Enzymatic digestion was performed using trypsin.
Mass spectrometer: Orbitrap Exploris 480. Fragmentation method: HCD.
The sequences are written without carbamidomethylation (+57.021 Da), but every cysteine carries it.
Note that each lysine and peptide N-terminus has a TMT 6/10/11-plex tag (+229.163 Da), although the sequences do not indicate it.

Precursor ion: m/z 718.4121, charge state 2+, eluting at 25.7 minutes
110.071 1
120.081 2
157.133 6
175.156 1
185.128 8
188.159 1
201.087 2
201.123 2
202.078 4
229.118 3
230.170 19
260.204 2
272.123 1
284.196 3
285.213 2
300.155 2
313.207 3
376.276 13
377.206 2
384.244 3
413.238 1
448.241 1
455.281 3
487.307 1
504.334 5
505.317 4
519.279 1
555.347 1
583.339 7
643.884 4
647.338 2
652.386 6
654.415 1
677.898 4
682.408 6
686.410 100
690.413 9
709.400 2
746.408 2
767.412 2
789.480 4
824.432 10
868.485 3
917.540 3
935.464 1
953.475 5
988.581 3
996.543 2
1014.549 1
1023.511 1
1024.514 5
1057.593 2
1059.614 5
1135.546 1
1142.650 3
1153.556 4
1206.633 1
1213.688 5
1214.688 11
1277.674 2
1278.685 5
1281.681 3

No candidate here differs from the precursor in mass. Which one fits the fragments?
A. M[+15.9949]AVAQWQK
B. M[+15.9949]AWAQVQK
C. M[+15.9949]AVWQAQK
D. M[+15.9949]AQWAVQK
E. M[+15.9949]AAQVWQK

Answer: E

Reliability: firm, 99%
Peak labels:
- 230.170: cleaved tag
- 376.276: y1+
- 377.206: b1+
- 384.244: b2-CH4SO+
- 448.241: b2+
- 455.281: b3-CH4SO+
- 487.307: y2-NH3+
- 504.334: y2+
- 519.279: b3+
- 583.339: b4-CH4SO+
- 647.338: b4+
- 682.408: b5-CH4SO+
- 686.410: parent-CH4SO++
- 690.413: y3+
- 709.400: parent-H2O++
- 746.408: b5+
- 789.480: y4+
- 868.485: b6-CH4SO+
- 917.540: y5+
- 988.581: y6+
- 996.543: b7-CH4SO+
- 1059.614: y7+